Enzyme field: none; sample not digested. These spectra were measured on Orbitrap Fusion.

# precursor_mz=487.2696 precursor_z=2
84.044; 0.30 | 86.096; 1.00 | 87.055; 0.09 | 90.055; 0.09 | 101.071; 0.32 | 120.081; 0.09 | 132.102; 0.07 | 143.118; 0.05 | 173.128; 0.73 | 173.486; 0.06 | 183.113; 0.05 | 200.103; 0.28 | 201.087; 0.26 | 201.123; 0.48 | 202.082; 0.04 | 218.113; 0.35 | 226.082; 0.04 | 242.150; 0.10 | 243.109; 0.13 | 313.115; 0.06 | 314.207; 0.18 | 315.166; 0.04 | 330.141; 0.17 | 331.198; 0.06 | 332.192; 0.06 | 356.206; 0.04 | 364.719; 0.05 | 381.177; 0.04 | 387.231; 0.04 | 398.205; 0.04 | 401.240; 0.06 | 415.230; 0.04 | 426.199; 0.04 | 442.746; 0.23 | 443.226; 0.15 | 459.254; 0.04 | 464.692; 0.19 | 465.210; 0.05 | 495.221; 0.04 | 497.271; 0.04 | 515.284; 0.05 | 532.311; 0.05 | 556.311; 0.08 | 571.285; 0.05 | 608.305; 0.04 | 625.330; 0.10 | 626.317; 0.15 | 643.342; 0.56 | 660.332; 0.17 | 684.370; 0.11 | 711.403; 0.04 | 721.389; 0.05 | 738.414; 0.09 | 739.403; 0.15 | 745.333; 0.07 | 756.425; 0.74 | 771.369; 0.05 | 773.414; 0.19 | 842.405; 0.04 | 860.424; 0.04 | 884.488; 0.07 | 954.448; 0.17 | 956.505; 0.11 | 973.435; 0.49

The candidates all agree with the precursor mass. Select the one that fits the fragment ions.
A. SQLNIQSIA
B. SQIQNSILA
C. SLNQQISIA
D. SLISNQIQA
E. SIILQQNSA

Answer D: SLISNQIQA. The b and y ion matches total 5 for A, 3 for B, 8 for C, 13 for D and 6 for E.

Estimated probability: 99%
Assignments: 90.055 is y1, 218.113 is y2, 331.198 is y3, 459.254 is y4, 660.332 is y6, 773.414 is y7, 201.123 is b2, 314.207 is b3, 401.240 is b4, 515.284 is b5, 643.342 is b6, 756.425 is b7, 884.488 is b8, 200.103 is y2-18, 201.087 is y2-17, 183.113 is b2-18, 497.271 is b5-18, 625.330 is b6-18, 626.317 is b6-17, 738.414 is b7-18, 739.403 is b7-17, 173.128 is a2, 202.082 is internal SN, 242.150 is internal QI, 243.109 is internal NQ, 315.166 is internal ISN, 330.141 is internal SNQ, 443.226 is internal ISNQ, 84.044 is immonium Q-17, 86.096 is immonium L/I, 87.055 is immonium N, 101.071 is immonium Q